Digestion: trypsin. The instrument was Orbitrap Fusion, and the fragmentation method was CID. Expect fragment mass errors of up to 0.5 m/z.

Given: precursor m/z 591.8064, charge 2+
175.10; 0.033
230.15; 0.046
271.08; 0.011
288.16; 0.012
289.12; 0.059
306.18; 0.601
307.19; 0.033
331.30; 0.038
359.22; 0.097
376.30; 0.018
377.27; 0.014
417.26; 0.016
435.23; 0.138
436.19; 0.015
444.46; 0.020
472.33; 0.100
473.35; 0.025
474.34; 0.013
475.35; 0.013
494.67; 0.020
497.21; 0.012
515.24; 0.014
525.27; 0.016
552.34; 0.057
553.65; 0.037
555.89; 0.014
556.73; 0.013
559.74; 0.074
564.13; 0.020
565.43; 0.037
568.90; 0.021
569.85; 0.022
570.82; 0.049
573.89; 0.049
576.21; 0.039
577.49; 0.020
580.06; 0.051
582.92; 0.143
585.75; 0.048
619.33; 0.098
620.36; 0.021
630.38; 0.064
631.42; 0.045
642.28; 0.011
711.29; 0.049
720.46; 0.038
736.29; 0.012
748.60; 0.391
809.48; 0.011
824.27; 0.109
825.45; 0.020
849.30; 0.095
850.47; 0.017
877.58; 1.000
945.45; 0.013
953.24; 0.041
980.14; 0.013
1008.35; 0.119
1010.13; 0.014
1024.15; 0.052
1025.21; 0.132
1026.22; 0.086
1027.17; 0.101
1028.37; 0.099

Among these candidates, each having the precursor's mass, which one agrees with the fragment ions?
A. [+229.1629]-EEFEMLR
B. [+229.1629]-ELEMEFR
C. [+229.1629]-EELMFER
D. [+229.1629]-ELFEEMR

D
The matched b and y ions number 5 for A, 6 for B, 4 for C and 12 for D.

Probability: 99%
Peak identities: 175.10 y1 | 289.12 y2-NH3 | 306.18 y2 | 331.30 a1 | 359.22 b1 | 435.23 y3 | 436.19 y3 iso1 | 472.33 b2 | 473.35 b2 iso1 | 564.13 y4 | 582.92 prec-H2O²⁺ | 619.33 b3 | 620.36 b3 iso1 | 711.29 y5 | 720.46 a4 | 748.60 b4 | 824.27 y6 | 825.45 y6 iso1 | 877.58 b5 | 1008.35 b6